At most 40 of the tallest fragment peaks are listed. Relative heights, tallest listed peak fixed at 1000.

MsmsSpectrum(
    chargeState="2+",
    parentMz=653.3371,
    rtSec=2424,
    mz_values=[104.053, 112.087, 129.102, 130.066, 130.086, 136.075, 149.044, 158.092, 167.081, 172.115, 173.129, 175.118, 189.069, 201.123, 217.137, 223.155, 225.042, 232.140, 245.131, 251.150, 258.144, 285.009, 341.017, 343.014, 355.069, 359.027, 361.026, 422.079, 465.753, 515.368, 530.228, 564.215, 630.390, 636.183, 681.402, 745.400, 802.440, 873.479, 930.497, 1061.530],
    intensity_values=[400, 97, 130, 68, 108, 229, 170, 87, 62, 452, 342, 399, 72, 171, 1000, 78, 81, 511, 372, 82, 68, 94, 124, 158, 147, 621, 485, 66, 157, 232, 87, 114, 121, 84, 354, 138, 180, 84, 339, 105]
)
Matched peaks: 217.137: a2, 104.053: immonium M, 175.118: y1, 245.131: b2, 930.497: y9, 515.368: y4, 802.440: y7, 465.753: y9 2+, 630.390: y5, 1061.530: y10, 112.087: immonium R-NH3, 158.092: y1-NH3, 873.479: y8, 189.069: int MG
Peptide: MLMGAGDDLVKR 0.99
Modified residues: none; Monoisotopic mass: 1304.6581 Da; Source protein: acetate--CoA ligase (BG04_1802, A0A0B6AQG1); Residues: 308-319; Order not shown by the fragments: M1-L2, G6-D7, L9-K11

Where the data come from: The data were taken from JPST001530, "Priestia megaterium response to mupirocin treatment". Origin (species): Priestia megaterium NBRC 15308 = ATCC 14581. The sample: strain: NBRC 15308 (ATCC 14581). Proteolysis was carried out with trypsin. Instrument = Q Exactive.